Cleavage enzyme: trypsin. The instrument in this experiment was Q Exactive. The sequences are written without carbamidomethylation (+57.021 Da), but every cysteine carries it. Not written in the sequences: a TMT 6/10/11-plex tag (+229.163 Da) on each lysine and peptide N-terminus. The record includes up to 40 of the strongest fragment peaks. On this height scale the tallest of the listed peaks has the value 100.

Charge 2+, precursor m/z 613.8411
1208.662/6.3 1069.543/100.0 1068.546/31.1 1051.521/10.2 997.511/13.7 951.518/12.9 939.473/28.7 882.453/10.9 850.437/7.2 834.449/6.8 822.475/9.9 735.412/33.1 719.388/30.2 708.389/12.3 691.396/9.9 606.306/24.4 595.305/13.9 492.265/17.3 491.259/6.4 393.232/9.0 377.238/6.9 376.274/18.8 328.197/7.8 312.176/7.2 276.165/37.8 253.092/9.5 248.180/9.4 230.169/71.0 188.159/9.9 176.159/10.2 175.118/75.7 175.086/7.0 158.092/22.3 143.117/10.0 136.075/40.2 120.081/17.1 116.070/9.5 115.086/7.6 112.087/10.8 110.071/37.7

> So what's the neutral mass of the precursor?
From (m/z − 1.00728) × 2 we get 1225.668 Da.

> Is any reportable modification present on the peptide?
None to report.

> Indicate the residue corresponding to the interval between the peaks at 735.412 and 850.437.
The two peaks differ by 115.025; this matches aspartate (D), residue mass 115.027.

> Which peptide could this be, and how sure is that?
* FDNLYGIR: 0.99

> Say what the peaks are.
112.09 imm. R-NH3; 120.08 imm. F; 136.08 imm. Y; 158.09 y1-NH3; 175.12 y1; 230.17 whole tag; 328.20 y3-NH3; 377.24 b1; 491.26 y4-NH3; 492.27 b2; 606.31 b3; 691.40 a4; 719.39 b4; 735.41 y6; 850.44 y7; 882.45 b5; 939.47 b6

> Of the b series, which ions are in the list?
b1, b2, b3, b4, b5 and b6.